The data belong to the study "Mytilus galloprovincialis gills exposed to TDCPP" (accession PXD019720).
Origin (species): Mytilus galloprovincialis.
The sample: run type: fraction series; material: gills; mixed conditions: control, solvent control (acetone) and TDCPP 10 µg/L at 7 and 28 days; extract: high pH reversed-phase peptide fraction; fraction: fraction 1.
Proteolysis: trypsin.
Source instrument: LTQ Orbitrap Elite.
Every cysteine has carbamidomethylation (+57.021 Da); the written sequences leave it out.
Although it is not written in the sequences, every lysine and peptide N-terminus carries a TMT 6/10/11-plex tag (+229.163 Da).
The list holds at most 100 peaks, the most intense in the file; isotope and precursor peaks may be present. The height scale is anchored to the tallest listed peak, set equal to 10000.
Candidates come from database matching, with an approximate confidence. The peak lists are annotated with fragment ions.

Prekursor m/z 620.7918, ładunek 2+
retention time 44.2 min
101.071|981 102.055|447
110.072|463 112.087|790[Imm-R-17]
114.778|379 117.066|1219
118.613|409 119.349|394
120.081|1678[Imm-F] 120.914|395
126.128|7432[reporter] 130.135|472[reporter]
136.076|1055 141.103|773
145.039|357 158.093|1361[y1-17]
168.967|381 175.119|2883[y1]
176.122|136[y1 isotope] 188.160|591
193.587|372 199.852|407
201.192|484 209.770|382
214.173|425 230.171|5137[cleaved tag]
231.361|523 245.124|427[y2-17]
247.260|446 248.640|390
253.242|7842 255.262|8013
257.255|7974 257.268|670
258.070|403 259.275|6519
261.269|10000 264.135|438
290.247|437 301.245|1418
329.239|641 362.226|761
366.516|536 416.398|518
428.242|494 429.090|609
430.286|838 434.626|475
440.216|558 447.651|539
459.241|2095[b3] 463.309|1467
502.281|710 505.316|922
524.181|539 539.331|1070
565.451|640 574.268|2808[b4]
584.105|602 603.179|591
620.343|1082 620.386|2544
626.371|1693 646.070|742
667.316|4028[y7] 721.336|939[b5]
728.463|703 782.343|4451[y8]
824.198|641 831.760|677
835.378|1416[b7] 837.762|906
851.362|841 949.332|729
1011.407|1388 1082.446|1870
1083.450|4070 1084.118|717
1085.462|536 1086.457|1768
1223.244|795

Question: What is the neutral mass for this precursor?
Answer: The value is 1239.569 Da, the product of (m/z − 1.00728) and 2.

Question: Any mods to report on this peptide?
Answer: Yes. Mods: deamidation on N3.

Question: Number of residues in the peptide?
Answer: 11 amino acid residues.

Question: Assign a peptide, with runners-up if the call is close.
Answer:
1. GGN[+0.9840]DFGGSGSR - very high